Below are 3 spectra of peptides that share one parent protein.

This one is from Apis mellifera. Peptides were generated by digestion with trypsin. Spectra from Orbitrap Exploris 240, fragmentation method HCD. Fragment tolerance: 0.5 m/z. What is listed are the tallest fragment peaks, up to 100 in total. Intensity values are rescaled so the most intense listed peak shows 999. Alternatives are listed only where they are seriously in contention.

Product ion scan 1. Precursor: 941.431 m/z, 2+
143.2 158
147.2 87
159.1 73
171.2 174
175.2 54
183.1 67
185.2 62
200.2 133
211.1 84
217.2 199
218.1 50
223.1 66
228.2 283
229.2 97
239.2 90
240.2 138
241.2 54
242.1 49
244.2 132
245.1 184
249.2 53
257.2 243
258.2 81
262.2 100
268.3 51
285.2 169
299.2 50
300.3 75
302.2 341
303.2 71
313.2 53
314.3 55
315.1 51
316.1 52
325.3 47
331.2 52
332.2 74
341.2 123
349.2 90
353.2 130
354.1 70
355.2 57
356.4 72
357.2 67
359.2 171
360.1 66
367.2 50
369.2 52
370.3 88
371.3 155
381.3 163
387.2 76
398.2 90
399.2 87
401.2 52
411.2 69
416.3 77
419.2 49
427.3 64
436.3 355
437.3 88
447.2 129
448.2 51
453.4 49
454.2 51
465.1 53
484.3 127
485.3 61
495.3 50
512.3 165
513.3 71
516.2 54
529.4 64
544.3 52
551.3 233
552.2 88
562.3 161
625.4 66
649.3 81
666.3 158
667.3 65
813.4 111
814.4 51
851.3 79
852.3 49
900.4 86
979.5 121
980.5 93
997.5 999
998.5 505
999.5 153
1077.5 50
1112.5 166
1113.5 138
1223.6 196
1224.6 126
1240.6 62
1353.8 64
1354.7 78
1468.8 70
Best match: GLMLNIQDPSFDDSSDK (confident)
Marked peaks:
- a2, 143.2
- y1, 147.2
- b2, 171.2
- y2-H2O, 244.2
- y2-NH3, 245.1
- y2, 262.2
- b3-NH3, 285.2
- b3, 302.2
- y3-H2O, 331.2
- y3-NH3, 332.2
- y3, 349.2
- y4-NH3, 419.2
- y4, 436.3
- y4 isotope, 437.3
- b5-NH3, 512.3
- b5-NH3 isotope, 513.3
- b5, 529.4
- y5, 551.3
- y5 isotope, 552.2
- b6-NH3, 625.4
- y6-NH3, 649.3
- y6, 666.3
- y6 isotope, 667.3
- y7, 813.4
- y7 isotope, 814.4
- y8, 900.4
- y9-H2O, 979.5
- y9, 997.5
- y9 isotope, 998.5
- y10, 1112.5
- y10 isotope, 1113.5
- y11-NH3, 1223.6
- y11-NH3 isotope, 1224.6
- y11, 1240.6
- y12, 1353.8

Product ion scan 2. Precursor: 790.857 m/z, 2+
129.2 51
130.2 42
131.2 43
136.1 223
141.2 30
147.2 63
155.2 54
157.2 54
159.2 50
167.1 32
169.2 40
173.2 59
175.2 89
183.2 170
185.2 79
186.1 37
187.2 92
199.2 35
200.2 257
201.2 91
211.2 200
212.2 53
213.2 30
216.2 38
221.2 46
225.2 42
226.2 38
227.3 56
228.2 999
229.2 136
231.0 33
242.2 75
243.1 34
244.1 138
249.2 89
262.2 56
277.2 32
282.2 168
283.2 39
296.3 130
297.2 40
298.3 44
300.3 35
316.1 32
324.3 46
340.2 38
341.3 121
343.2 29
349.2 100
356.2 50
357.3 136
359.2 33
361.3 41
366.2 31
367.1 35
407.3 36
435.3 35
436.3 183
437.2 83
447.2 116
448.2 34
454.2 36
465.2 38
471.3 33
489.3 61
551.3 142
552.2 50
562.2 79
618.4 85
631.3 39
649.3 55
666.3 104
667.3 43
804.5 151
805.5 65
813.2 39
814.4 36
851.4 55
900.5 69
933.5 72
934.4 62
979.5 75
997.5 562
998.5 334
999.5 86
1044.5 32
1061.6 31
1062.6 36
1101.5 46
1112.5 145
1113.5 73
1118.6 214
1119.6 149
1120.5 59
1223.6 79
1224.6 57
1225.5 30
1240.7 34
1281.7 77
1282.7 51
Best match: LNIQDPSFDDSSDK (confident)
Marked peaks:
- y1-H2O, 129.2
- y1, 147.2
- a2, 200.2
- b2-NH3, 211.2
- b2, 228.2
- y2-H2O, 244.1
- y2, 262.2
- b3-NH3, 324.3
- b3, 341.3
- y3, 349.2
- y4, 436.3
- y5, 551.3
- y5 isotope, 552.2
- y6-NH3, 649.3
- y6, 666.3
- y6 isotope, 667.3
- y8, 900.5
- y9-H2O, 979.5
- y9, 997.5
- y9 isotope, 998.5
- y10, 1112.5
- y10 isotope, 1113.5
- y11-NH3, 1223.6
- y11-NH3 isotope, 1224.6

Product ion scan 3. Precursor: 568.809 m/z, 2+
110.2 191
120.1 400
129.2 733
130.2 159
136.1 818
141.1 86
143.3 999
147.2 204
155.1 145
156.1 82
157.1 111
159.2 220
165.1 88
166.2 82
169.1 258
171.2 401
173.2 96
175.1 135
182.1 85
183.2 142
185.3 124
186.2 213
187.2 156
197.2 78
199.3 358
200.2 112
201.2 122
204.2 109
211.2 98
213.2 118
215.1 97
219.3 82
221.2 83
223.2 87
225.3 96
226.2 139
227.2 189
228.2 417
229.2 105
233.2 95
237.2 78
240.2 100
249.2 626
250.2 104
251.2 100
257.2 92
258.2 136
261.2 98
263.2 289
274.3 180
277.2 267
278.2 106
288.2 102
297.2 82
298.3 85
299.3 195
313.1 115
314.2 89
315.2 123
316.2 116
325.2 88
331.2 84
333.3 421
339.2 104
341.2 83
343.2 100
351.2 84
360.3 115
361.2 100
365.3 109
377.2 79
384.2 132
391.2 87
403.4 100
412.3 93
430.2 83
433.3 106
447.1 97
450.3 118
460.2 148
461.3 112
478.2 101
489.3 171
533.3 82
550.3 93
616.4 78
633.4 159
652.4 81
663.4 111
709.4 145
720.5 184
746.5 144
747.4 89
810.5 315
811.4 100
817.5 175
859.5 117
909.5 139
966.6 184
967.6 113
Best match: AVGVTGYGVWK (confident)
Marked peaks:
- y1-H2O, 129.2
- Y immonium, 136.1
- a2, 143.3
- y1, 147.2
- W immonium, 159.2
- b2, 171.2
- b3, 228.2
- a4, 299.3
- y2, 333.3
- y4, 489.3
- y5, 652.4
- y6, 709.4
- y7, 810.5
- y7 isotope, 811.4
- y8, 909.5
- y9, 966.6
- y9 isotope, 967.6

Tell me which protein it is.
Prohibitin-2 (551944, A0A7M7RB08).

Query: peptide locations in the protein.
AVGVTGYGVWK (22-32), GLMLNIQDPSFDDSSDK (270-286), LNIQDPSFDDSSDK (273-286).

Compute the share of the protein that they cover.
In residues: 28 of 353, or 8%.